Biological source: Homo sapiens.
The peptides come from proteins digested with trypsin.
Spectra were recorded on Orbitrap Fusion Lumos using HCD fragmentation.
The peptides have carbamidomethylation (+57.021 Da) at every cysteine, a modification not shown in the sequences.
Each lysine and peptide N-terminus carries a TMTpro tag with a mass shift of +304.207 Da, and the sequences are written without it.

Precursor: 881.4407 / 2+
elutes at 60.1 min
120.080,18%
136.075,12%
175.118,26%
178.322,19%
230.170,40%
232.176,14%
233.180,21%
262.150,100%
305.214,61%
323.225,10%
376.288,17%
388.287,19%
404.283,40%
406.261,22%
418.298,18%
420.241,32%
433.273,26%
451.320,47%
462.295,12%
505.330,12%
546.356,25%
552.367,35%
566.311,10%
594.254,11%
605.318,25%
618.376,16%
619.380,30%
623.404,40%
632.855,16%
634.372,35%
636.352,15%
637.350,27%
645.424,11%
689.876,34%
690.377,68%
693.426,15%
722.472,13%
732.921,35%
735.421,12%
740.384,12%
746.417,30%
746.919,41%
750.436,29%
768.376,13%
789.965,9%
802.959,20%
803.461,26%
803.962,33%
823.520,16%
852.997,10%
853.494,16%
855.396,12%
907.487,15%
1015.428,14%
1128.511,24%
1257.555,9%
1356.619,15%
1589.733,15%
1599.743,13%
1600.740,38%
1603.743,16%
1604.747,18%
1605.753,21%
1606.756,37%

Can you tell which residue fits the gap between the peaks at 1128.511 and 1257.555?
The gap comes to 129.044. The residue that fits is glutamate (E), residue mass 129.043.

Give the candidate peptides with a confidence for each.
TVEICPFSFDSR - very high

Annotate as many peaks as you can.
120.080 = immonium F, 175.118 = y(1)+, 262.150 = y(2)+, 305.214 = cleaved tag, 406.261 = b(1)+, 505.330 = b(2)+, 594.254 = y(5)-NH3+, 634.372 = b(3)+, 855.396 = y(7)+, 907.487 = b(5)+, 1015.428 = y(8)+, 1128.511 = y(9)+, 1257.555 = y(10)+, 1356.619 = y(11)+

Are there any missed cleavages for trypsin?
There are none.

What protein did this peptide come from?
Targeting protein for Xklp2 (TPX2, Q9ULW0), residues 532 to 543.

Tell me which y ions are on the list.
y1, y2, y7, y8, y9, y10 and y11.

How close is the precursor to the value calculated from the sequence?
-3.4 ppm, based on a calculated m/z of 881.4437.